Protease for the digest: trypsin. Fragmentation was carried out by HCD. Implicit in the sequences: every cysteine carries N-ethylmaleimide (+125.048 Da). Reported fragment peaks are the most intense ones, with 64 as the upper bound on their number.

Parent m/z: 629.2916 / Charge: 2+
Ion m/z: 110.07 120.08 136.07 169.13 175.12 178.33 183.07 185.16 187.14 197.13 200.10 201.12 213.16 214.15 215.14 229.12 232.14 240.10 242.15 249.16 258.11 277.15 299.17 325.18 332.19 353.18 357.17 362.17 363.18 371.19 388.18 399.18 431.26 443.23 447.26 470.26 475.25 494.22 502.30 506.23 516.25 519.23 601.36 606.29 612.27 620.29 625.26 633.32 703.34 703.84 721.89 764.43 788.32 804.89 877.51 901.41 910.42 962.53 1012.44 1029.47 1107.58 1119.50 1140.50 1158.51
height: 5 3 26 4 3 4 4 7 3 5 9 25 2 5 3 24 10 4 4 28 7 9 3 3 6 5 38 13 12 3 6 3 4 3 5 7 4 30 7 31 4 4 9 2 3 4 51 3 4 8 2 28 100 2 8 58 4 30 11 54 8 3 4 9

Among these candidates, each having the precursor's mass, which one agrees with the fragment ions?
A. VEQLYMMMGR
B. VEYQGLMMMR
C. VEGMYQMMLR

Option A. Matched b and y fragment ions: 13 for A, 4 for B and 4 for C.

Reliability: firm
Fragment ions: 136.07 -> Y immonium, 175.12 -> y1, 201.12 -> a2, 214.15 -> internal QL-CO, 229.12 -> b2, 232.14 -> y2, 240.10 -> internal EQ-H2O, 242.15 -> internal QL, 249.16 -> internal LY-CO, 258.11 -> internal EQ, 277.15 -> internal LY, 353.18 -> internal EQL-H2O, 357.17 -> b3, 363.18 -> y3, 371.19 -> internal EQL, 470.26 -> b4, 494.22 -> y4, 620.29 -> parent-H2O²⁺, 625.26 -> y5, 633.32 -> b5, 788.32 -> y6, 901.41 -> y7, 1012.44 -> y8-NH3, 1029.47 -> y8, 1140.50 -> y9-H2O, 1158.51 -> y9